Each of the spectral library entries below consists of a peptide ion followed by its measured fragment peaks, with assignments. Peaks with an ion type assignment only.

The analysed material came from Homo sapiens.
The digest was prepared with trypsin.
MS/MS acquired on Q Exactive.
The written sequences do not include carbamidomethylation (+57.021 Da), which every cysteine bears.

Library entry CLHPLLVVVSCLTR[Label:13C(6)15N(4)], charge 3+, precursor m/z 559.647
185.127, 431 = y1
411.179, 479 = b3
621.327, 427 = b5
646.318, 1000 = y5
734.389, 374 = b6
745.389, 938 = y6
833.472, 489 = b7
844.461, 419 = y7
How sure: 99%

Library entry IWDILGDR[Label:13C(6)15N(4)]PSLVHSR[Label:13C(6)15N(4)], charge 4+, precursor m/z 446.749
159.092, 474 = W immonium
185.127, 197 = y1
272.178, 106 = a2
403.232, 96 = y7^2
409.217, 99 = y3
452.249, 105 = internal LGDR[Label:13C(6)15N(4)]
486.287, 319 = y8^2
572.311, 582 = y10^2
619.842, 131 = y11-H2O^2
628.854, 1000 = y11^2
685.396, 351 = y12^2
708.407, 95 = y6
742.906, 329 = y13^2
805.463, 343 = y7
How sure: 99%

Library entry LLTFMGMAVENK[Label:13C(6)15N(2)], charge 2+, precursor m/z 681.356
104.053, 134 = M immonium
120.081, 372 = F immonium
137.116, 304 = y1-H2O
143.118, 148 = internal AV-CO
155.127, 133 = y1
171.113, 56 = internal AV
189.069, 106 = internal MG
197.128, 90 = internal LT-H2O
199.180, 1000 = a2
215.140, 110 = internal LT
221.129, 491 = internal TF-CO
227.175, 474 = b2
231.113, 62 = internal TF-H2O
249.124, 225 = internal TF
252.143, 63 = y2-NH3
260.105, 110 = internal GMA
269.169, 365 = y2
310.213, 234 = b3-H2O
328.225, 131 = b3
359.174, 66 = internal GMAV
380.203, 195 = y3-H2O
391.148, 93 = internal MGMA
398.212, 162 = y3
497.282, 120 = y4
568.317, 112 = y5
699.359, 54 = y6
756.380, 320 = y7
887.419, 193 = y8
1135.532, 100 = y10
How sure: 99%

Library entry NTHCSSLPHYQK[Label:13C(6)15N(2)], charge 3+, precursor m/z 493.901
110.071, 1000 = H immonium
136.076, 333 = Y immonium
137.117, 292 = y1-H2O
155.127, 122 = y1
207.125, 65 = internal PH-CO
216.098, 62 = b2
235.119, 487 = internal PH
265.175, 69 = y2-H2O
266.161, 94 = y2-NH3
292.159, 103 = y4^2
298.096, 104 = internal HC
301.130, 74 = internal HY
340.683, 163 = y5^2
398.181, 99 = internal PHY
446.248, 170 = y3
583.308, 134 = y4
680.359, 293 = y5
687.250, 66 = b6
How sure: 99%